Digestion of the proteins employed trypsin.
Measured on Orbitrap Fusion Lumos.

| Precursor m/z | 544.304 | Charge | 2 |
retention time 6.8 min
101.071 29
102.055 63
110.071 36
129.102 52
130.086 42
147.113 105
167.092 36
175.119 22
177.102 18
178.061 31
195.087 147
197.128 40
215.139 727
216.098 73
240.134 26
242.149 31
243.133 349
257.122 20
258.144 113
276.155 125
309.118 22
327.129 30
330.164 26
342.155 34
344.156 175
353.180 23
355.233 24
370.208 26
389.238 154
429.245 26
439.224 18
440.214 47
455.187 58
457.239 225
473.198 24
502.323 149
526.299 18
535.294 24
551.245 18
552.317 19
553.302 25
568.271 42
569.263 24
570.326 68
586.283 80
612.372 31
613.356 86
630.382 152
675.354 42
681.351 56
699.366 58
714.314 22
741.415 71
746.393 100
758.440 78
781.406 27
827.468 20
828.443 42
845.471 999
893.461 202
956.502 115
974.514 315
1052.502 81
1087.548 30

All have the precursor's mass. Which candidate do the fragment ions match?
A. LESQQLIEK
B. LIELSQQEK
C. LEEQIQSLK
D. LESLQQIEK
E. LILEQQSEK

LESQQLIEK (A).

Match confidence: very strong, 99%
Fragment ions:
  147.11 y1
  276.16 y2
  389.24 y3
  502.32 y4
  630.38 y5
  758.44 y6
  845.47 y7
  974.51 y8
  243.13 b2
  330.16 b3
  586.28 b5
  699.37 b6
  129.10 y1-18
  130.09 y1-17
  258.14 y2-18
  612.37 y5-18
  613.36 y5-17
  741.42 y6-17
  827.47 y7-18
  828.44 y7-17
  956.50 y8-18
  440.21 b4-18
  568.27 b5-18
  681.35 b6-18
  215.14 a2
  535.29 p-18^2
  216.10 int SQ
  242.15 int QL
  257.12 int QQ
  344.16 int SQQ
  355.23 int QLI
  370.21 int QQL
  457.24 int SQQL
  473.20 int ESQQ
  101.07 immonium Q
  102.06 immonium E